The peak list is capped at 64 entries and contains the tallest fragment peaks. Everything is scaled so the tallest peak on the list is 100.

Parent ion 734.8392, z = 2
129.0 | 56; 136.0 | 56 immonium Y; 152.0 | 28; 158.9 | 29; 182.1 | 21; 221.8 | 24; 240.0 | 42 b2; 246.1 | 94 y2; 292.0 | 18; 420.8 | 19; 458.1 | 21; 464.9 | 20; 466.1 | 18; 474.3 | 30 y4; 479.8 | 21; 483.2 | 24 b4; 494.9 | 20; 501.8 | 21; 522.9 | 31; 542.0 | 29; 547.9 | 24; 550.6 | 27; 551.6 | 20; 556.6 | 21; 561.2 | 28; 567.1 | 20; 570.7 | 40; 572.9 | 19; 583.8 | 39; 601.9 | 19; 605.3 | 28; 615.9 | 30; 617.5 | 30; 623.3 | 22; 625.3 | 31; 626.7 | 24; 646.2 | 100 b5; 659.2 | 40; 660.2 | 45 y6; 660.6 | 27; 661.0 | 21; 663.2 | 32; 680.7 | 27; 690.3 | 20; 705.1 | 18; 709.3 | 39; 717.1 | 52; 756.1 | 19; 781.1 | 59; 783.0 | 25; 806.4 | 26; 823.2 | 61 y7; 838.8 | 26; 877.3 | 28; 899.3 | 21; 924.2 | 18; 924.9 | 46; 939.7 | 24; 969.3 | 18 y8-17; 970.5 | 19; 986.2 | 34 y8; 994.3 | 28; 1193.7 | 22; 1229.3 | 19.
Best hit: [Gln->pyro-Glu]-QQKDYYADLDAR
Confidence: almost certain
PTMs: cyclisation to pyroglutamate on the N-terminus
Chemical formula: C64H93N17O23
Mass error: +0.6 ppm
Neutral mass: 1467.664 Da
Residues whose order the peaks leave open: Q1-Q2, K3-D4, A7-D8, L9-D10, A11-R12

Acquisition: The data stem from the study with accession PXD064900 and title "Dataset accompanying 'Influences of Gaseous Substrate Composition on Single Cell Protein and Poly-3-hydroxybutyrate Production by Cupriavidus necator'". Sample from Cupriavidus necator H16. Experimental condition: strain: H16 (ATCC 17699); material: cell pellet; medium: defined minimal medium DSM 55 modified. The protease here was trypsin. Instrument of acquisition: Orbitrap Fusion Lumos. Low-resolution MS/MS; allow 0.5 m/z on fragment masses.